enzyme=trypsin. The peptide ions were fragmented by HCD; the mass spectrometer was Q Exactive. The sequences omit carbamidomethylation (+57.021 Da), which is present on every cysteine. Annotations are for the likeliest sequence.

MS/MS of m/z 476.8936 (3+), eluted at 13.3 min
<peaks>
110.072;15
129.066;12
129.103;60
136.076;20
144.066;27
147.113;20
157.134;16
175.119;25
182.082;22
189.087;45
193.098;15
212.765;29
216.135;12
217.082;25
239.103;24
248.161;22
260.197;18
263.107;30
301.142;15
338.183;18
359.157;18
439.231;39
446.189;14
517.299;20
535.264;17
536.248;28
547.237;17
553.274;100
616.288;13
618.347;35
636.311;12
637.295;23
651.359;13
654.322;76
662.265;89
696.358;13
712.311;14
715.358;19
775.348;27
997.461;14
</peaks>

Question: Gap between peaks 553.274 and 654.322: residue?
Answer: The residue matching the gap of 101.048 is threonine (T), residue mass 101.048.

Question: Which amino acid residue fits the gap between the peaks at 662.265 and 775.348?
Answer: A difference of 113.083 is observed; it matches leucine or isoleucine (L/I), residue mass 113.084.

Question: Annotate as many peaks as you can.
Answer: {"175.119": "y1 +R", "338.183": "y2 +Y", "439.231": "y3 +T", "553.274": "y4 +N", "654.322": "y5 +T", "997.461": "y8 +DDI", "217.082": "b2 +DT", "547.237": "b5 +SKD", "662.265": "b6 +D", "775.348": "b7 +I", "535.264": "y4-H2O", "536.248": "y4-NH3", "636.311": "y5-H2O", "637.295": "y5-NH3", "189.087": "a2", "216.135": "internal SK", "359.157": "internal KDD", "446.189": "internal SKDD", "136.076": "immonium Y"}

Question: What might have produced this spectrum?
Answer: DTSKDDITNTYR
Chance of being right: 99%